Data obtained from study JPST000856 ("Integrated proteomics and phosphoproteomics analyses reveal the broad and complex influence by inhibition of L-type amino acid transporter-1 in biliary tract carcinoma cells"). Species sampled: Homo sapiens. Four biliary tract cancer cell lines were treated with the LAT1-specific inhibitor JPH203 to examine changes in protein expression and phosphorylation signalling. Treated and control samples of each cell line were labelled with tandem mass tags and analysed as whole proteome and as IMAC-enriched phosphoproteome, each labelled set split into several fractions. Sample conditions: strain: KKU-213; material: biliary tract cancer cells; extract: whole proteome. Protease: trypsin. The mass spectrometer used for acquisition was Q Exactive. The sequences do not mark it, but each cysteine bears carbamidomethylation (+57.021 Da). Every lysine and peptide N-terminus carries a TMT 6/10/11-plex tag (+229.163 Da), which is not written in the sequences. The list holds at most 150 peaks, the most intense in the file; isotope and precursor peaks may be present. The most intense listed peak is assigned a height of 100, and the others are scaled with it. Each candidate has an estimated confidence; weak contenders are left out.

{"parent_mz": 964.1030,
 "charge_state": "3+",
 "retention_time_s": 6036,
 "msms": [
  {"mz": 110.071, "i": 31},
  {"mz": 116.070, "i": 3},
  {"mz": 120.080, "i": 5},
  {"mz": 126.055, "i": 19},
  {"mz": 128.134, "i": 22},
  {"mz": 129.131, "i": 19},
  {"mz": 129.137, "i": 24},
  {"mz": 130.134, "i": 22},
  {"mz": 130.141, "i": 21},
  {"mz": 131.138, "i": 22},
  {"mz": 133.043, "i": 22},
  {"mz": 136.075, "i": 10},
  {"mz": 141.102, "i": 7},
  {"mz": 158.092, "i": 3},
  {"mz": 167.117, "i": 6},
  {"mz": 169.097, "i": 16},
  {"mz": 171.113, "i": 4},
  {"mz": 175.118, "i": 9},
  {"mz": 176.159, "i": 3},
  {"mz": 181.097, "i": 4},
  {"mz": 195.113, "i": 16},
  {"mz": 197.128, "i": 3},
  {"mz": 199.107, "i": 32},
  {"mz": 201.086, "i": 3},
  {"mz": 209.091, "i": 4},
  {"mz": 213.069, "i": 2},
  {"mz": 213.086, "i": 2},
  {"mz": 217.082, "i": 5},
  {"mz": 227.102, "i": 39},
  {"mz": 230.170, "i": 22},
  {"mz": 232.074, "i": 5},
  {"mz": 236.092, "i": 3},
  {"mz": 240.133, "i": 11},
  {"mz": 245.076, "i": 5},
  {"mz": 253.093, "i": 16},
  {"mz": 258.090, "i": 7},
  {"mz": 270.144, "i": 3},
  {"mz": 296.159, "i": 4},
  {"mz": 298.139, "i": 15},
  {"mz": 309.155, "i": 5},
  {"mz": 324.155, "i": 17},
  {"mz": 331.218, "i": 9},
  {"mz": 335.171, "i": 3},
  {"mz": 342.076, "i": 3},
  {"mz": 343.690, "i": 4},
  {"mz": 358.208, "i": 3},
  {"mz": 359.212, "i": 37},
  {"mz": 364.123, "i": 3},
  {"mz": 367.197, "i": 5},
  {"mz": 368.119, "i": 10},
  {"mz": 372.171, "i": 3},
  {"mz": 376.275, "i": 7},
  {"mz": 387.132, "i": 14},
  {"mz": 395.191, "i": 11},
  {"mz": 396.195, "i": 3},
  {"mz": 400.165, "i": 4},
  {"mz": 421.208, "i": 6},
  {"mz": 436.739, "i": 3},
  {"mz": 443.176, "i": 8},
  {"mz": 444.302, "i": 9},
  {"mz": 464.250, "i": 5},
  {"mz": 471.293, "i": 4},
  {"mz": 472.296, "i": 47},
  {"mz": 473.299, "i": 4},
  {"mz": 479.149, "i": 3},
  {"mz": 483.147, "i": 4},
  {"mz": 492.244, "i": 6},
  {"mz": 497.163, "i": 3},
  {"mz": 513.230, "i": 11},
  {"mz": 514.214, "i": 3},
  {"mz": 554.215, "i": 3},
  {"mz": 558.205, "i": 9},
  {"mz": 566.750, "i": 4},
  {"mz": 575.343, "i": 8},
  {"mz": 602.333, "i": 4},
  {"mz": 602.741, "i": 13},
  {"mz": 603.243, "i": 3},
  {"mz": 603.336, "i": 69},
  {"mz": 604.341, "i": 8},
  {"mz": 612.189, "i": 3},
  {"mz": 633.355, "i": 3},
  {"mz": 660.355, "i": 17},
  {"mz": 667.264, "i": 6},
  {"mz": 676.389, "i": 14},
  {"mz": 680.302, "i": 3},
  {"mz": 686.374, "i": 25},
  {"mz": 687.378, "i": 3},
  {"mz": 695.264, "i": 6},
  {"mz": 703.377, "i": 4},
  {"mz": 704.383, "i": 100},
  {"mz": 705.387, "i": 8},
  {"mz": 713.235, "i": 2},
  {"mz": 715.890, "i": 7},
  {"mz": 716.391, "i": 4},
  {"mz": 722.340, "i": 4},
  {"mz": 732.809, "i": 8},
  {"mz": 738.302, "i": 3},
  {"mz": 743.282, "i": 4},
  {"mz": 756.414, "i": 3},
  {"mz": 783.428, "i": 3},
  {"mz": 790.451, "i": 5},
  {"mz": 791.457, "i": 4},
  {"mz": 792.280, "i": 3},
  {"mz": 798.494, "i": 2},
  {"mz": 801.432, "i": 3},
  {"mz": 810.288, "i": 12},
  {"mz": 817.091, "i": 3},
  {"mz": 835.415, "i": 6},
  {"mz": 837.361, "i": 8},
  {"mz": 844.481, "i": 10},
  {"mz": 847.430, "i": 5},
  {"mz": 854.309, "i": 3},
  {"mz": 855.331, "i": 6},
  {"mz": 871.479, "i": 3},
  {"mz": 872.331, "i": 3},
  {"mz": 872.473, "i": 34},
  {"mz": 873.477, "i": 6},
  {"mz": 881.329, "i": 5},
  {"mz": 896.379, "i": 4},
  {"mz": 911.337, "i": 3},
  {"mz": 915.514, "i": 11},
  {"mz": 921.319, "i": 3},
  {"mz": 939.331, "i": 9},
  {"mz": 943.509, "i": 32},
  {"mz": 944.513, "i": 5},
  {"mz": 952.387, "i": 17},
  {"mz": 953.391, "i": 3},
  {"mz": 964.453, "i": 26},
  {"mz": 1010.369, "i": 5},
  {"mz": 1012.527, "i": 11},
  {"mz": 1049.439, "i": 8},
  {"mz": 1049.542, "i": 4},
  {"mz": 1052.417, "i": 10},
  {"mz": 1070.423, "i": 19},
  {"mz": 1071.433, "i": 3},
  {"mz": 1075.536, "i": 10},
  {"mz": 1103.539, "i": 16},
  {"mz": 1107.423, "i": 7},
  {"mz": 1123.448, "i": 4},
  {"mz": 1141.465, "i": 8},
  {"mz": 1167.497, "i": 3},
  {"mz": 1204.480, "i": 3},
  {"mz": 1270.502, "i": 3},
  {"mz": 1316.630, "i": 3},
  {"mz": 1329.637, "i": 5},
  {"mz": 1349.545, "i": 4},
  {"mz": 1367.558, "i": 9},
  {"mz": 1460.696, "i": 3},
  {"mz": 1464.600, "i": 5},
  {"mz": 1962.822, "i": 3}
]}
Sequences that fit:
  ELMTPAACPEPPPEAPTEDDHDEL (high)
Calculated monoisotopic mass: 2889.2887 Da
Error: -0.5 ppm
Intensity explained: 73%
Species: Homo sapiens
Measured neutral mass: 2889.287 Da
Peaks accounted for: 513.23 y4 | 743.28 y6 | 872.33 y7 | 1070.42 y9 | 1141.47 y10 | 1270.50 y11 | 1367.56 y12 | 1464.60 y13 | 732.81 y13^2+ | 359.21 b1 | 472.30 b2 | 603.34 b3 | 704.38 b4 | 801.43 b5 | 872.47 b6 | 943.51 b7 | 1103.54 b8 | 1329.64 b10 | 854.31 y7-H2O | 1052.42 y9-H2O | 1123.45 y10-H2O | 1349.55 y12-H2O | 686.37 b4-H2O | 783.43 b5-H2O | 331.22 a1 | 444.30 a2 | 575.34 a3 | 676.39 a4 | 844.48 a6 | 915.51 a7 | 141.10 int PA-CO | 167.12 int PP-CO | 169.10 int PA | 171.11 int TP-CO | 181.10 int TP-H2O | 195.11 int PP | 199.11 int TP | 201.09 int EA | 209.09 int PE-H2O | 217.08 int ED-CO | 227.10 int PE | 232.07 int AC | 240.13 int PAA | 245.08 int ED | 253.09 int DH | 258.09 int CP | 270.14 int TPA | 298.14 int PEA | 324.16 int PEP | 368.12 int DDH | 387.13 int CPE | 395.19 int PPEA | 400.17 int PAAC | 421.21 int PEPP | 443.18 int PTED | 483.15 int DDHD | 492.24 int PPPEA | 497.16 int EDDH | 558.21 int PTEDD | 695.26 int PTEDDH | 110.07 imm. H | 133.04 imm. C(cam) | 230.17 tag ion | 128.13 reporter ion | 129.13 reporter ion | 129.14 reporter ion | 130.13 reporter ion | 130.14 reporter ion | 131.14 reporter ion | 396.20 int PPEA 13C | 473.30 b2 13C | 604.34 b3 13C | 687.38 b4-H2O 13C | 705.39 b4 13C | 873.48 b6 13C | 944.51 b7 13C | 1071.43 y9 13C